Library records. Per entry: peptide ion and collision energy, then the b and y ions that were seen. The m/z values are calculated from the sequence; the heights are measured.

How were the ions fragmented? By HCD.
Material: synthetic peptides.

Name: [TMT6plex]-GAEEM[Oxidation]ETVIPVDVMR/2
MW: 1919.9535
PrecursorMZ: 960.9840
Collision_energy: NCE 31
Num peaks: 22
175.119 31 y_1+
287.192 11 b_1+
306.159 6 y_2+
358.229 14 b_2+
405.228 100 y_3+
487.271 27 b_3+
520.255 7 y_4+
616.314 27 b_4+
619.323 1 y_5+
716.376 56 y_6+
763.349 3 b_5+
829.460 14 y_7+
892.392 6 b_6+
928.528 31 y_8+
993.440 6 b_7+
1029.576 15 y_9+
1092.508 12 b_8+
1158.619 5 y_10+
1205.592 17 b_9+
1305.654 2 y_11+
1434.697 1 y_12+
1516.740 3 b_12+

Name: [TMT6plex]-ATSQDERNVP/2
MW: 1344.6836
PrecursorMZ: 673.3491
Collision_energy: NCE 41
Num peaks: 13
116.071 26 y_1+
301.207 35 b_1+
402.255 16 b_2+
485.283 23 y_4+
489.287 21 b_3+
509.262 34 b_7++
566.283 31 b_8++
614.326 100 y_5+
617.346 25 b_4+
732.373 87 b_5+
861.415 18 b_6+
944.443 9 y_8+
1045.491 14 y_9+

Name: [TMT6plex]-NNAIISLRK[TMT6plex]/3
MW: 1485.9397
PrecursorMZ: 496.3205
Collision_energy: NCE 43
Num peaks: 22
266.692 2 y_2++
323.234 4 y_3++
344.213 20 b_1+
366.750 4 y_4++
376.276 59 y_1+
423.292 5 y_5++
458.256 74 b_2+
479.834 4 y_6++
515.353 25 y_7++
529.293 100 b_3+
532.377 2 y_2+
556.343 7 b_8++
572.374 7 y_8++
642.377 50 b_4+
645.461 1 y_3+
732.493 6 y_4+
755.461 9 b_5+
842.493 6 b_6+
845.577 7 y_5+
955.577 2 b_7+
1029.698 2 y_7+
1143.741 2 y_8+

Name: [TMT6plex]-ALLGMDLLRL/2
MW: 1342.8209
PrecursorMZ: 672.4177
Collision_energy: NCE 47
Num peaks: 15
132.102 2 y_1+
288.203 21 y_2+
301.207 100 b_1+
401.287 77 y_3+
414.291 73 b_2+
514.371 45 y_4+
527.375 38 b_3+
584.397 51 b_4+
629.398 3 y_5+
715.437 11 b_5+
817.460 12 y_7+
830.464 74 b_6+
930.544 10 y_8+
943.548 6 b_7+
1043.628 2 y_9+

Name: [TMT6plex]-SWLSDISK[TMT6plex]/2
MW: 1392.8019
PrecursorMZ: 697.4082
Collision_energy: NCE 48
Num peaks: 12
317.202 100 b_1+
376.276 25 y_1+
463.308 30 y_2+
503.282 38 b_2+
576.392 18 y_3+
616.366 13 b_3+
691.419 4 y_4+
703.398 6 b_4+
778.451 7 y_5+
818.425 30 b_5+
891.535 2 y_6+
931.509 1 b_6+

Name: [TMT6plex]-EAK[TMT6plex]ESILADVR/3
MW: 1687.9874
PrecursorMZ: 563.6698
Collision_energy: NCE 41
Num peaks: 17
175.119 29 y_1+
274.187 100 y_2+
359.213 6 b_1+
394.258 2 b_3++
430.250 3 b_2+
458.779 7 b_4++
502.295 19 b_5++
558.837 14 b_6++
573.336 2 y_5+
615.379 10 b_7++
630.380 2 y_9++
650.897 5 b_8++
665.898 2 y_10++
708.411 24 b_9++
773.452 3 y_7+
902.494 1 y_8+
1003.582 1 b_5+

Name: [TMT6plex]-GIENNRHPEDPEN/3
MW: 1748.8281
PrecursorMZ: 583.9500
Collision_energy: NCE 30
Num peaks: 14
133.061 15 y_1+
262.103 1 y_2+
359.156 17 y_3+
457.256 9 b_6++
474.183 3 y_4+
525.786 25 b_7++
529.318 2 b_3+
574.312 1 b_8++
638.833 19 b_9++
696.347 100 b_10++
700.278 4 y_6+
744.873 4 b_11++
809.395 25 b_12++
913.505 1 b_6+

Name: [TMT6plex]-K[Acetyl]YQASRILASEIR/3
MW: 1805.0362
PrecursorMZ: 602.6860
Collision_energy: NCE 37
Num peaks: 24
175.119 37 y_1+
288.203 100 y_2+
346.202 6 b_3++
381.721 3 b_4++
400.276 15 b_1+
417.246 2 y_3+
425.237 2 b_5++
503.288 15 b_6++
504.278 9 y_4+
559.830 4 b_7++
563.339 10 b_2+
575.315 17 y_5+
616.372 6 b_8++
622.359 2 y_11++
651.890 8 b_9++
688.399 17 y_6+
691.398 10 b_3+
695.406 15 b_10++
703.891 7 y_12++
759.927 61 b_11++
762.435 8 b_4+
801.483 13 y_7+
816.470 8 b_12++
849.467 3 b_5+